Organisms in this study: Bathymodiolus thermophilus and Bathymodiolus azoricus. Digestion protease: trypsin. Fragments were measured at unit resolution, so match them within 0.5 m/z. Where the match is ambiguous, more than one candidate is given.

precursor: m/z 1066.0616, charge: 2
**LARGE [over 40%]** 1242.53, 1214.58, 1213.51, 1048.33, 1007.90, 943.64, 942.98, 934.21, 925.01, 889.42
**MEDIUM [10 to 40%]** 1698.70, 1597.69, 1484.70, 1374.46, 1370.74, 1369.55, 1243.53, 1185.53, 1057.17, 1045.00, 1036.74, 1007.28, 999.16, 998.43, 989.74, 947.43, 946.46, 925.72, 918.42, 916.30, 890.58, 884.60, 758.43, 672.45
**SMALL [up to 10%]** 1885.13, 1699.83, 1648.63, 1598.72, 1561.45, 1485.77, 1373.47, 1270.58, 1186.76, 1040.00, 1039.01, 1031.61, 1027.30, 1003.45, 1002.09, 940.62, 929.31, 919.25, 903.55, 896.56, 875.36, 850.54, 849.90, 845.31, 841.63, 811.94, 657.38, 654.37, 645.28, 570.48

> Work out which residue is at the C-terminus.
It is valine (V).

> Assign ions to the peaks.
b12 1213.51; b8 889.42; b20++ 1007.90; b19++ 942.98; y13 1242.53; b12 13C 1214.58; b14 1369.55; b9 946.46; y12 1185.53; b16 1597.69; y9 918.42; b8 13C 890.58; y13 13C 1243.53; b17 1698.70; b14 13C 1370.74; b15 1484.70; b9 13C 947.43; b7 758.43; precursor-H2O++ 1057.17; b17++ 849.90; y14 1373.47; b17 13C 1699.83; b6 657.38; b13 1270.58; b16 13C 1598.72; b9-NH3 929.31; y9 13C 919.25; b15 13C 1485.77; y17 1648.63; y10 1031.61

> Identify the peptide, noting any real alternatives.
RLNVSSTMGPGIGVDITSVEV (near certain, 99%)

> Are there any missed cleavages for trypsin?
Cleavage was missed after R1, for a total of 1.

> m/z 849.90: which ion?
The annotation at m/z 849.90 is b17++, which stands for the first 17 residues (RLNVSSTMGPGIGVDIT), charge 2+.

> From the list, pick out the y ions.
y9, y10, y12, y13, y14 and y17.

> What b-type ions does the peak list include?
b6, b7, b8, b9, b12, b13, b14, b15, b16, b17, b19 and b20.